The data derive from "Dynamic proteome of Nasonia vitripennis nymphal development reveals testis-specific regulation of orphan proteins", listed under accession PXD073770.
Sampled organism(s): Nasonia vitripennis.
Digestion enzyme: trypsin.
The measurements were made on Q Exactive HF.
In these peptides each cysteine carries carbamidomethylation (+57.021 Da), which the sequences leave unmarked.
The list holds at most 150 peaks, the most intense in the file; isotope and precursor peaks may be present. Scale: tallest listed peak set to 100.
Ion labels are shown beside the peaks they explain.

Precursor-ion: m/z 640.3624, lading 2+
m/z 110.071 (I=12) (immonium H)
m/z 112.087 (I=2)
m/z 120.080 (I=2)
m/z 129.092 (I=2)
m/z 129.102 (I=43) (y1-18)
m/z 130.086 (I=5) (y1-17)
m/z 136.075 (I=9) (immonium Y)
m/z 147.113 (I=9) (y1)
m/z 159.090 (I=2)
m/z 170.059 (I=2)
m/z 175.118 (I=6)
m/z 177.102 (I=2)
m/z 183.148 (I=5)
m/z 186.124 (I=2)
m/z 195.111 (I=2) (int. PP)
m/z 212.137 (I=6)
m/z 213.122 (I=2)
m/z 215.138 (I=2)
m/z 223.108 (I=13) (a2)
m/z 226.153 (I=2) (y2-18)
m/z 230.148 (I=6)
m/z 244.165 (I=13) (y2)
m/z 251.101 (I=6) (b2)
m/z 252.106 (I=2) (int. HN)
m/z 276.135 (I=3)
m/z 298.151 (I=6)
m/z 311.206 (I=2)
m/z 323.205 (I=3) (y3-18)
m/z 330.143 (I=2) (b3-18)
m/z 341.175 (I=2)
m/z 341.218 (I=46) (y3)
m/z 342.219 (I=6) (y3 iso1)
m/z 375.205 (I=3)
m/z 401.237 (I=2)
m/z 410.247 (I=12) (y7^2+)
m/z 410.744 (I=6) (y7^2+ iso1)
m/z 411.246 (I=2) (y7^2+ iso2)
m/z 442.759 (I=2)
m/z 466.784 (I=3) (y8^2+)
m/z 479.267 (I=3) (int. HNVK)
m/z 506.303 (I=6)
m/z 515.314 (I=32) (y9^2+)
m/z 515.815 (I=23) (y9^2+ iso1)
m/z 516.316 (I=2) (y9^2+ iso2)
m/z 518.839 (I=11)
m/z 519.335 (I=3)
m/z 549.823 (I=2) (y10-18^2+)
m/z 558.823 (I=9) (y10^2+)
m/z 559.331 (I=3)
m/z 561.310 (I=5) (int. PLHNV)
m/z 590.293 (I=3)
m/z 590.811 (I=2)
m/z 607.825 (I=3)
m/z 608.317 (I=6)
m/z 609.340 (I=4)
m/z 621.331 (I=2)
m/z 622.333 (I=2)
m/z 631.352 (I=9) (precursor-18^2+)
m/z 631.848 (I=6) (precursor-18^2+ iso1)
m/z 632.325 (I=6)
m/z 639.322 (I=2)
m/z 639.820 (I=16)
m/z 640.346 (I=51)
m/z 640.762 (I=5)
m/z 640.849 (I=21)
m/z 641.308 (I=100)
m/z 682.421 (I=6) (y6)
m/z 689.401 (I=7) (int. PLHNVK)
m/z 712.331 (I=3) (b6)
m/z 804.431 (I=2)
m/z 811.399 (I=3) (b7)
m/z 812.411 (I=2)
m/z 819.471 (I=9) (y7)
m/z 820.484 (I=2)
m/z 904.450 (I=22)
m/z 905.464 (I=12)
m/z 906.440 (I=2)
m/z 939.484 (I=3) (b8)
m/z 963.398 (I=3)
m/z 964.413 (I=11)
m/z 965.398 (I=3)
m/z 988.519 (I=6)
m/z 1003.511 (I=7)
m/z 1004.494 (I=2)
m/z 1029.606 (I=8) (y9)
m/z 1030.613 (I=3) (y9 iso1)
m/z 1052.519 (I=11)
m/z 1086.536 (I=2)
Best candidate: YSPLHNVKPPK
Certainty: 0.99
PTMs: none | Monoisotopic mass: 1278.7085 Da | Intensity explained: 46% | Backbone bonds with an ion: 10 of 10 | Source protein: Prolyl endopeptidase (A0A7M7LLY6) | Precursor neutral mass: 1278.710 Da | Residues whose order the peaks leave open: none